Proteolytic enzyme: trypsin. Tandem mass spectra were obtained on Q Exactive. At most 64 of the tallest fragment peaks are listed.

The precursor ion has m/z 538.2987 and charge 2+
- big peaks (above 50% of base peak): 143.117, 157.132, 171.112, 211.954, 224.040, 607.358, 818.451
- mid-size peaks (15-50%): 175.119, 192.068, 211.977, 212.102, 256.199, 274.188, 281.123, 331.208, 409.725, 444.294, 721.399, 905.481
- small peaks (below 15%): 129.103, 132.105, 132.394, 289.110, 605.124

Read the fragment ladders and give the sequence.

Precursor at m/z 538.2987 and 2+, hence neutral mass 1074.583 Da.

y-ion series, C-terminus onward, starting at 19.018 (water plus a proton):
y1 175.119: +156.101 = R
y2 274.188: +99.069 = V
y3 331.208: +57.020 = G
y4 444.294: +113.086 = L/I
y5 607.358: +163.064 = Y
y6 721.399: +114.041 = N
y7 818.451: +97.052 = P
y8 905.481: +87.030 = S
Intact peptide (MH+) less the final y ion: 170.11 = perhaps A + V, or G + L/I (order unknown)

The steps fix [170.11 Da]SPNYLGVR, where a mass stands for residues that they leave open. Read L as L or I.

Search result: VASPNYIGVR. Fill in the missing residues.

- VA: calculated 170.106, observed 170.11
Its calculated mass is 1074.582 Da, and the precursor gives 1074.583.

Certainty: confident, 99%
Assignments:
| m/z | ion |
|---|---|
| 171.112 | b2 |
| 143.117 | a2 |
| 818.451 | y7 |
| 607.358 | y5 |
| 905.481 | y8 |
| 444.294 | y4 |
| 331.208 | y3 |
| 175.119 | y1 |
| 212.102 | int. PN |
| 274.188 | y2 |
| 721.399 | y6 |
| 409.725 | y7++ |